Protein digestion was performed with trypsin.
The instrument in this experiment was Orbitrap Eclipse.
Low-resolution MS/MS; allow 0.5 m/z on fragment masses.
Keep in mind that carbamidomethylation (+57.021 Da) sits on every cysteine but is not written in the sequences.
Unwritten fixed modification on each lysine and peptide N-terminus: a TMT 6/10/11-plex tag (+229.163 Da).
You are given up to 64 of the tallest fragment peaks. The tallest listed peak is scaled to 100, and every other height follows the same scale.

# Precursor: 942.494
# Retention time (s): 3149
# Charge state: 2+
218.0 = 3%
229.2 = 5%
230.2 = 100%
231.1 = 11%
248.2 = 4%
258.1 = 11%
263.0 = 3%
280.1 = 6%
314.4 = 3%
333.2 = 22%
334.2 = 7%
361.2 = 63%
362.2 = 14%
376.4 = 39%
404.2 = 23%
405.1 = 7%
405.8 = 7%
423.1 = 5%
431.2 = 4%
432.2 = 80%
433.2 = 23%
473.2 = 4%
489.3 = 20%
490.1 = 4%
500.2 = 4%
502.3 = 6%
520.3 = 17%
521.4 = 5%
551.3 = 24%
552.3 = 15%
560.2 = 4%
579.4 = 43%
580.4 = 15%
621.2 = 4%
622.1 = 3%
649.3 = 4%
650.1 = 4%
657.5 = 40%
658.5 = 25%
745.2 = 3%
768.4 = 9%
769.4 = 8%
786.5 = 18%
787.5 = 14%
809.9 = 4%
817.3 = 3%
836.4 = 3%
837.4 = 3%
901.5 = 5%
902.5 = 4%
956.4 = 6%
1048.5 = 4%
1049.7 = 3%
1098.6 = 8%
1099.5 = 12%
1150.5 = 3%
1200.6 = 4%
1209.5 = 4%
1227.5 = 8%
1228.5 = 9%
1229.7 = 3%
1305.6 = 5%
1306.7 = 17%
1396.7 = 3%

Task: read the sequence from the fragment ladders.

Taking the precursor at m/z 942.494 with its charge of 2+, we get a neutral mass of 1882.973 Da.

y-ion series, C-terminus onward, starting at 19.018 (water plus a proton):
y1 376.4: +357.4 = K(+229.16)
y2 489.3: +112.9 = L/I
y4 657.5: +168.2 = a gap, perhaps A + P
y5 786.5: +129.0 = E
y6 901.5: +115.0 = D
y7 1048.5: +147.0 = F
y9 1305.6: +257.1 = a gap, perhaps A + W, or C(+57.02) + P, or E + Q, or R + T
From the last y ion up to MH+: 578.4 = a gap, perhaps W + Y, after taking off the terminal +229.16

b ladder, starting at 1.007 for a proton, read from the N-terminus:
b1 361.2: +360.2 = M with the terminal +229.16
b2 432.2: +71.0 = A
b3 579.4: +147.2 = F
b5 836.4: +257.0 = a gap, perhaps A + W, or C(+57.02) + P, or E + Q, or R + T
b7 1098.6: +262.2 = a gap, perhaps D + F, or D + M(+15.99), or M + M, or V + Y
b8 1227.5: +128.9 = E

Partial sequence: MAF<gap 257.0>FDE<gap 168.2>LK. Read L as L or I.

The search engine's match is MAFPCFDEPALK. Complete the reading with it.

PC[Carbamidomethyl] accounts for the 257.0 gap (calc. 257.083).
PA accounts for the 168.2 gap (calc. 168.090).
Calculated mass 1882.973 Da; observed 1882.973 Da.

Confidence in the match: 99%
What each peak is:
a(1)+: 333.2
b(1)+: 361.2
b(1)+ M+1: 362.2
y(1)+: 376.4
a(2)+: 404.2
b(2)+: 432.2
b(2)+ M+1: 433.2
y(2)+: 489.3
y(2)+ M+1: 490.1
a(3)+: 551.3
b(3)+: 579.4
b(3)+ M+1: 580.4
y(4)+: 657.5
y(5)-H2O+: 768.4
y(5)+: 786.5
b(5)+: 836.4
y(6)+: 901.5
y(7)+: 1048.5
y(7)+ M+1: 1049.7
b(7)+: 1098.6
b(8)-H2O+: 1209.5
b(8)+: 1227.5
y(9)+: 1305.6
b(9)-H2O+: 1306.7